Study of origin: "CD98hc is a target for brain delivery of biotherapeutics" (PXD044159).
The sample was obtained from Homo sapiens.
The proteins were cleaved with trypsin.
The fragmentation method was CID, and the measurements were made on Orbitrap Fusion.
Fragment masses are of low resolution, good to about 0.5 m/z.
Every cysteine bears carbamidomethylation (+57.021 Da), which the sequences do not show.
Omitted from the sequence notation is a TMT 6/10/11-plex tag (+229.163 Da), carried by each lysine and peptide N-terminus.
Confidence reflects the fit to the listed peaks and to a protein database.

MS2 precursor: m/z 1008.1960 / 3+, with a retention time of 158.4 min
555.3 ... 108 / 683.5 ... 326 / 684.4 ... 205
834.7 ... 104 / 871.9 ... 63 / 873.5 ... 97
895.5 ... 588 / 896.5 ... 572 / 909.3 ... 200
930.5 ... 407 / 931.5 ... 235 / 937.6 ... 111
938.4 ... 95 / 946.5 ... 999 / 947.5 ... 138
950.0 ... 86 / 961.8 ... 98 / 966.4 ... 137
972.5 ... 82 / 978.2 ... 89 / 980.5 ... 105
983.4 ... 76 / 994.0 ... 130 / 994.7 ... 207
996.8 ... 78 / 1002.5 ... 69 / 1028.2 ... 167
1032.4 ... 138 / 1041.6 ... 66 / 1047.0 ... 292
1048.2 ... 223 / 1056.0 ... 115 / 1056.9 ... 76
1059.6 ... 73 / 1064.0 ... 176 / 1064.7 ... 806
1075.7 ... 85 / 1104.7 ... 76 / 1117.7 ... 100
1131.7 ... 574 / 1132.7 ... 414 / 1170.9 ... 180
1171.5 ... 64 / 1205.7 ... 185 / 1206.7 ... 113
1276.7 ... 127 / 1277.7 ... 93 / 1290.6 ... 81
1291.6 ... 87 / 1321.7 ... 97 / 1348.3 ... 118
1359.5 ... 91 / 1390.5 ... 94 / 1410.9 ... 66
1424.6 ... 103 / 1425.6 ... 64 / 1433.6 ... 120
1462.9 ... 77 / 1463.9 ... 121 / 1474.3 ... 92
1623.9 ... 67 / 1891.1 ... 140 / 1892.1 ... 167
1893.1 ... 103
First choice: VILQPDVHPGNCWAFQ[+0.9840]GPQGFAVVR
Estimated confidence: low
Next best: VILQPDVHPGN[+0.9840]CWAFQGPQGFAVVR (very low); VILQPDVHPGNCWAFQGPQGFAVVR isolated at M+1 (very low)
Protein match: SUN domain-containing protein 2 (SUN2, Q9UH99)
Neutral mass: 3021.566 Da
Assignments (top candidate):
- 555.3: b(3)
- 683.5: b(4)
- 873.5: y(8)
- 895.5: b(6)
- 909.3: b(14)²⁺
- 930.5: y(9)
- 931.5: y(9)+i
- 946.5: y(17)²⁺
- 994.7: b(7)
- 1002.5: parent-H2O³⁺
- 1041.6: y(10)-H2O
- 1047.0: b(16)²⁺
- 1059.6: y(10)
- 1064.7: y(19)²⁺
- 1075.7: b(17)²⁺
- 1131.7: b(8)
- 1132.7: b(8)+i
- 1170.9: y(21)²⁺
- 1290.6: b(21)²⁺
- 1291.6: y(23)²⁺
- 1424.6: b(24)²⁺
- 1463.9: y(13)
- 1623.9: y(14)